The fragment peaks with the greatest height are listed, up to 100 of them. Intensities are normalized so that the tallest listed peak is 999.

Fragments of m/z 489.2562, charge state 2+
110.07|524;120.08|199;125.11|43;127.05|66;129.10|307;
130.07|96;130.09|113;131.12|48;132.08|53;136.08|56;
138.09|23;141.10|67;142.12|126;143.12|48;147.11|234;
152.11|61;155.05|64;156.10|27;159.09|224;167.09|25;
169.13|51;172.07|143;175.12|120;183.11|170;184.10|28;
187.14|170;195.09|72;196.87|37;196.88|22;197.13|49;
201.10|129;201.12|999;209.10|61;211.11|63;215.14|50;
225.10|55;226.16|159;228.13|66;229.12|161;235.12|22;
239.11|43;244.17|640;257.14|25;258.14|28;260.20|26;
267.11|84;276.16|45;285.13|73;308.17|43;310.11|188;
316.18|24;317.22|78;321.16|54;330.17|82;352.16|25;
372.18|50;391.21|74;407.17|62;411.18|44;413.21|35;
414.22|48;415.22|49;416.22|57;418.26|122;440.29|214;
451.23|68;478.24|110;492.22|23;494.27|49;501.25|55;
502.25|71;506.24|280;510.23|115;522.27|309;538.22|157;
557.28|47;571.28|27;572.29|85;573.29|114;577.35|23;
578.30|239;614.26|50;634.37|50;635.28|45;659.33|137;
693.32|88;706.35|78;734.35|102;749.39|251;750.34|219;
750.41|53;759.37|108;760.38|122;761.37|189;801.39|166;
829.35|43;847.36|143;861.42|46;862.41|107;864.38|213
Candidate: DLDGHPVPK (99%)
Modified residues: none; Monoisotopic mass: 976.4978 Da; Backbone bonds with an ion: 7 of 8; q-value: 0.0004; Source protein: Transketolase (TKT, P29401); Protein's organism: Homo sapiens; Neutral mass: 976.498 Da; Stretches of unproven order: D1-L2
Assigned peaks:
110.07,imm. H
129.10,y1-H2O
130.09,y1-NH3
147.11,y1
201.12,a2
211.11,b2-H2O
226.16,y2-H2O
229.12,b2
244.17,y2
310.11,DGH internal
391.21,GHPV internal
407.17,DGHP internal
440.29,y4
510.23,a5
538.22,b5
577.35,y5
634.37,y6
635.28,b6
706.35,a7
734.35,b7
749.39,y7

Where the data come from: The sample analysed here came from Homo sapiens. Recorded for this sample: material: sputum. Proteins were subjected to digestion with trypsin. The peptides were measured on Q Exactive HF.